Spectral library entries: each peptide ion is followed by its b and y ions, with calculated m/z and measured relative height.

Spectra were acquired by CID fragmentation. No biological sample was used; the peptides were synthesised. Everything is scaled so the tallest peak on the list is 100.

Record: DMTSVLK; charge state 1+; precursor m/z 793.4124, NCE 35
247.075, 8.0 b2
260.197, 12.6 y2
348.122, 11.5 b3
359.265, 12.6 y3
435.154, 6.9 b4
446.297, 17.2 y4
534.223, 35.6 b5
547.345, 20.7 y5
647.307, 29.9 b6
678.385, 100.0 y6

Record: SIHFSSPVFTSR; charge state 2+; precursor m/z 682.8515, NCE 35
338.182, 15.0 b3
363.199, 1.0 y3
440.730, 2.0 y8^2
485.251, 10.0 b4
510.267, 4.0 y4
552.280, 2.0 b10^2
572.283, 7.0 b5
582.793, 100.0 y10^2
595.796, 2.0 b11^2
609.336, 1.0 y5
639.336, 2.0 y11^2
659.315, 8.0 b6
706.388, 18.0 y6
793.420, 15.0 y7
855.436, 2.0 b8
880.452, 39.0 y8
1002.504, 2.0 b9
1027.521, 37.0 y9
1103.552, 1.0 b10
1164.580, 2.0 y10

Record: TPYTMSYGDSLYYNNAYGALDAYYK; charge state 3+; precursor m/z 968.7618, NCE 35
310.176, 7.7 y2
362.171, 3.8 b3
463.219, 3.8 b4
473.239, 9.6 y3
532.258, 1.9 y9^2
544.277, 15.4 y4
594.259, 9.6 b5
624.798, 7.7 y11^2
659.304, 32.7 y5
681.291, 13.5 b6
763.352, 13.5 y13^2
772.388, 40.4 y6
843.425, 13.5 y7
844.355, 26.9 b7
900.446, 100.0 y8
901.376, 53.8 b8
944.941, 11.5 y16^2
1002.455, 7.7 y17^2
1016.403, 9.6 b9
1030.965, 9.6 y18^2
1063.510, 73.1 y9
1103.435, 9.6 b10
1112.497, 5.8 y19^2
1134.547, 23.1 y10
1156.013, 5.8 y20^2
1216.519, 63.5 b11
1221.533, 5.8 y21^2
1248.589, 15.4 y11
1362.632, 21.2 y12
1379.582, 42.3 b12
1402.115, 3.8 y24^2
1525.696, 15.4 y13
1542.646, 11.5 b13
1656.689, 3.8 b14
1688.759, 3.8 y14
1841.769, 5.8 b16

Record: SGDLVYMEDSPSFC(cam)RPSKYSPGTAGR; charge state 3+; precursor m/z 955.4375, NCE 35
373.172, 3.0 b4
472.240, 5.0 b5
558.299, 2.0 y6
635.304, 3.0 b6
638.841, 3.0 y12^2
645.331, 2.0 y7
718.857, 1.0 y13^2
766.344, 3.0 b7
792.391, 4.0 y14^2
808.395, 3.0 y8
835.907, 2.0 y15^2
884.433, 23.0 y16^2
895.387, 3.0 b8
927.949, 54.0 y17^2
985.463, 19.0 y18^2
1010.414, 4.0 b9
1049.984, 28.0 y19^2
1097.446, 2.0 b10
1110.490, 2.0 b19^2
1115.504, 45.0 y20^2
1120.575, 2.0 y11
1197.036, 100.0 y21^2
1246.570, 18.0 y22^2
1303.112, 2.0 y23^2

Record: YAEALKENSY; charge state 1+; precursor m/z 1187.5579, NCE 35
364.150, 4.0 b3
435.187, 15.0 b4
512.199, 1.0 y4
548.271, 43.0 b5
640.294, 70.0 y5
676.366, 21.0 b6
753.378, 34.0 y6
805.409, 100.0 b7
824.415, 39.0 y7
919.452, 75.0 b8
953.457, 25.0 y8
1006.484, 85.0 b9
1024.495, 9.0 y9

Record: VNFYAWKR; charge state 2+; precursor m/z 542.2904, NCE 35
175.119, 10.0 y1
214.119, 44.0 b2
303.214, 10.0 y2
361.187, 33.0 b3
362.200, 7.0 y5^2
435.735, 95.0 y6^2
489.293, 38.0 y3
492.756, 100.0 y7^2
524.250, 14.0 b4
560.330, 70.0 y4
595.287, 6.0 b5
723.394, 99.0 y5
781.367, 7.0 b6
870.462, 100.0 y6
909.462, 2.0 b7
984.505, 9.0 y7

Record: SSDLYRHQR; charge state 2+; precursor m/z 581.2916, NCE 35
175.119, 5.0 y1
290.098, 4.0 b3
303.178, 6.0 y2
361.677, 1.0 b6^2
380.204, 3.0 y5^2
403.182, 11.0 b4
430.206, 1.0 b7^2
436.746, 100.0 y6^2
440.236, 18.0 y3
494.236, 13.0 b8^2
537.776, 4.0 y8^2
566.246, 15.0 b5
722.347, 10.0 b6
759.401, 1.0 y5
859.406, 5.0 b7
987.512, 15.0 y7

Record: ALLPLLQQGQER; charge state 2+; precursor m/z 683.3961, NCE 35
298.213, 3.0 b3
304.162, 2.0 y2
395.265, 2.0 b4
432.220, 4.0 y3
489.242, 6.0 y4
508.349, 4.0 b5
534.793, 100.0 y9^2
591.336, 27.0 y10^2
617.300, 7.0 y5
621.433, 10.0 b6
647.878, 5.0 y11^2
745.359, 10.0 y6
749.492, 4.0 b7
858.443, 7.0 y7
877.551, 6.0 b8
934.572, 3.0 b9
1062.631, 3.0 b10
1068.580, 26.0 y9
1181.664, 2.0 y10
1191.673, 3.0 b11

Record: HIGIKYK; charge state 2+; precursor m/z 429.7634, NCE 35
147.113, 3.4 y1
251.150, 40.7 b2
308.172, 1.7 b3
310.176, 6.8 y2
356.711, 5.1 b6^2
361.234, 3.4 y6^2
421.256, 100.0 b4
438.271, 1.7 y3
549.351, 8.5 b5
551.355, 3.4 y4
608.377, 64.4 y5
712.414, 6.8 b6
721.461, 20.3 y6